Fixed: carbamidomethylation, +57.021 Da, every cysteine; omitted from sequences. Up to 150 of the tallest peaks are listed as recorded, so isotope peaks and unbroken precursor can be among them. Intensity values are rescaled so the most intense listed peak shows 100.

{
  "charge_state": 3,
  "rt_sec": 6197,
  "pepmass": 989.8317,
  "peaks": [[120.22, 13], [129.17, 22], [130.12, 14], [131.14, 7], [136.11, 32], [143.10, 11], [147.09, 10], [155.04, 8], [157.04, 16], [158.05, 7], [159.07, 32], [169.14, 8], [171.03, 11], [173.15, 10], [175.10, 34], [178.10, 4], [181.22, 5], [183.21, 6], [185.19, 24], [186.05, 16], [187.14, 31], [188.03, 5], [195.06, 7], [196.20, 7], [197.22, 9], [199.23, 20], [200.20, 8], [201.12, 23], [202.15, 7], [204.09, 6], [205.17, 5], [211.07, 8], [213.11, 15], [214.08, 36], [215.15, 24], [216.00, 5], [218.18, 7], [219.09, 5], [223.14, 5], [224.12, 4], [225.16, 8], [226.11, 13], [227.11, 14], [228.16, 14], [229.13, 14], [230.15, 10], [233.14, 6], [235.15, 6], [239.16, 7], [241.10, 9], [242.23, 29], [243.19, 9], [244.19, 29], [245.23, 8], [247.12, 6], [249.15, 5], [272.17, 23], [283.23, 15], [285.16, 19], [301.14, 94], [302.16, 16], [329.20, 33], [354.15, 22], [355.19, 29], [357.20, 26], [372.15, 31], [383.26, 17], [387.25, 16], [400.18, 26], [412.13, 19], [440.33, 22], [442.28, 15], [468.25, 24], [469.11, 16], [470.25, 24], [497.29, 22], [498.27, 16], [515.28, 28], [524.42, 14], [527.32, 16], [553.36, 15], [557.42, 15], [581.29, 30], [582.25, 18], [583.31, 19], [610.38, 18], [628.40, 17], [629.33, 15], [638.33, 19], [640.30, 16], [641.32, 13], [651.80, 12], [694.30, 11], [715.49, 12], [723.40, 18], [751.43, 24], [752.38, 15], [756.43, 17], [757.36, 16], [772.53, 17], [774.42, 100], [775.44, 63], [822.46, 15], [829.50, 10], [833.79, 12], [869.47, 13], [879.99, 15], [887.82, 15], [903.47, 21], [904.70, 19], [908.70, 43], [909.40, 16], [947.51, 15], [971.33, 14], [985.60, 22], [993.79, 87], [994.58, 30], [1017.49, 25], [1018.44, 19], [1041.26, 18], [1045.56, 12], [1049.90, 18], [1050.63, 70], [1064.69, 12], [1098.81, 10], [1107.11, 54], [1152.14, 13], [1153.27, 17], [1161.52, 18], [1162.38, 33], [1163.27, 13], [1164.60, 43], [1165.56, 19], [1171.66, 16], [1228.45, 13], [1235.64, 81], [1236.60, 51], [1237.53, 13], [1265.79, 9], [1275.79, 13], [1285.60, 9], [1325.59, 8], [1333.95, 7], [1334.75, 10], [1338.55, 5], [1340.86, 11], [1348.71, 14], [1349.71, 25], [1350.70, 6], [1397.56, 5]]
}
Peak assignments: 175.10 -> y1, 774.42 -> y8, 903.47 -> y9, 1017.49 -> y10, 1164.60 -> y11, 1235.64 -> y12, 1348.71 -> y13, 829.50 -> y16^2, 879.99 -> y17^2, 908.70 -> y18^2, 993.79 -> y20^2, 187.14 -> b2, 301.14 -> b4, 400.18 -> b5, 628.40 -> b7, 756.43 -> b8, 869.47 -> b9, 226.11 -> b3-H2O, 159.07 -> a2, 244.19 -> b3 or y2-H2O, 120.22 -> imm F, 775.44 -> y8 isotope, 1018.44 -> y10 isotope, 1165.56 -> y11 isotope, 1236.60 -> y12 isotope
Proposed sequence: DAGGVDLQILGIGTDGHIAFNEPGSSLASR, probability 99%
Mods: none
Chemical formula: C127H203N37O45
Calculated mass: 2966.4734 Da
Bond coverage: 17 of 29
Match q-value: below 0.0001
Protein match: Glucosamine-6-phosphate deaminase (nagB, A0QU88)
Species: Mycolicibacterium smegmatis
Residues the ladder does not order: D1-A2, D6-L7, G11-I12, D15-H17, P23-S29

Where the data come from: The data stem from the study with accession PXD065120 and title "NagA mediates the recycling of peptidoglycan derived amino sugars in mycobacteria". The sample was taken from Mycolicibacterium smegmatis. The sample: material: whole cells; medium: Middlebrook 7H9; time: mid-exponential phase (OD600 0.8); genotype: nagA deletion mutant. The digesting enzyme was trypsin. These spectra were measured on Orbitrap Fusion. Fragment masses are of low resolution, good to about 0.5 m/z.